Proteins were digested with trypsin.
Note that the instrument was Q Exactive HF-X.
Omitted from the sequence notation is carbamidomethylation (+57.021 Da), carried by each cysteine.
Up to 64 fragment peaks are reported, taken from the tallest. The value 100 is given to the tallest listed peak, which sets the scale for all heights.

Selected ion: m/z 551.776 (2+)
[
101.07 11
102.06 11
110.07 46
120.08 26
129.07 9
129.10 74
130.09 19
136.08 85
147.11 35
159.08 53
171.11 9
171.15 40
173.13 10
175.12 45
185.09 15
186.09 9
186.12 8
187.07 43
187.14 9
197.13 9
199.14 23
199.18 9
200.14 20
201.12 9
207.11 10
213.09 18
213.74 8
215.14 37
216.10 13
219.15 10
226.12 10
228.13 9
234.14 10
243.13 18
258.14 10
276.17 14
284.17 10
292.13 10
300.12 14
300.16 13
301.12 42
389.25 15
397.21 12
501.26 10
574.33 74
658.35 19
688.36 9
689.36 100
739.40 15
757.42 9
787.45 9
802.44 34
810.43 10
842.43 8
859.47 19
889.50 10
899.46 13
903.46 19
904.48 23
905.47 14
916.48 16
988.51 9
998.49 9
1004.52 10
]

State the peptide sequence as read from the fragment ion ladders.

The precursor at m/z 551.776, charge 2+, has a neutral mass of 1101.537 Da.

y series from the C-terminal end, starting value H2O + H+ (19.018):
y1 175.12: +156.10 = R
y2 276.17: +101.05 = T
y3 389.25: +113.08 = L/I
y5 574.33: +185.08 = a gap that may be A + N, or G + Q (this step gives no order)
y6 689.36: +115.03 = D
y7 802.44: +113.08 = L/I
y8 916.48: +114.04 = N
Last y ion to MH+: 186.06 = a gap that may be W, or A + D, or E + G (this step gives no order)

b ladder, starting at 1.007 for a proton, read from the N-terminus:
b 187.07: +186.06 = a gap that may be W, or A + D, or E + G (this step gives no order)
b 301.12: +114.05 = N

What the steps support is <gap 186.06>NLD<gap 185.08>LTR; they leave the rest open. L = Leu or Ile.

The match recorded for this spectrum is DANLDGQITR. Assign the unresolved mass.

186.06 Da is DA, whose residues add up to 186.064.
185.08 Da is GQ, whose residues add up to 185.080.
Whole peptide: calculated 1101.541 Da, measured 1101.537.

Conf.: confident
Peak identities: y1 +R = 175.12 | y2 +T = 276.17 | y3 +I = 389.25 | y5 +GQ = 574.33 | y6 +D = 689.36 | y7 +L = 802.44 | y8 +N = 916.48 | b2 +DA = 187.07 | b3 +N = 301.12 | y8-NH3 = 899.46 | a2 = 159.08 | imm. Q = 101.07